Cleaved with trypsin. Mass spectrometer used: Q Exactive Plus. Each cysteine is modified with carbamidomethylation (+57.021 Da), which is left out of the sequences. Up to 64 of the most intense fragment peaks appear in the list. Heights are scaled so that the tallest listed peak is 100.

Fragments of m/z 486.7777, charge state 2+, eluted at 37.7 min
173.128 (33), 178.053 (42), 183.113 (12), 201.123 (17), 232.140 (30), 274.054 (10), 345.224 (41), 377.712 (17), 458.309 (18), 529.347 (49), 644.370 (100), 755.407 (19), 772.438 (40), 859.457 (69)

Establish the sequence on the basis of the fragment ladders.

Precursor m/z = 486.7777, charge = 2+, neutral mass = 971.541 Da.

y-ion ladder, read starting at the C-terminus, from H2O plus a proton (19.018):
y2 232.140: +213.122 = maybe G + R, or N + V; order not shown
y3 345.224: +113.084 = L/I
y4 458.309: +113.085 = L/I
y5 529.347: +71.038 = A
y6 644.370: +115.023 = D
y7 772.438: +128.068 = Q
y8 859.457: +87.019 = S
From the last y ion to the whole peptide (MH+): 113.09 = L/I

Partial sequence: LSQDALL[213.122 Da]. I and L are not distinguished.

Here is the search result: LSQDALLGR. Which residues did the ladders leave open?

Gap 213.122 -> GR (213.123)
Whole peptide: calculated 971.540 Da, measured 971.541.

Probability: 0.99
Peak labels:
173.128: a(2)
183.113: b(2)-H2O
201.123: b(2)
232.140: y(2)
345.224: y(3)
377.712: y(7)-H2O++
458.309: y(4)
529.347: y(5)
644.370: y(6)
755.407: y(7)-NH3
772.438: y(7)
859.457: y(8)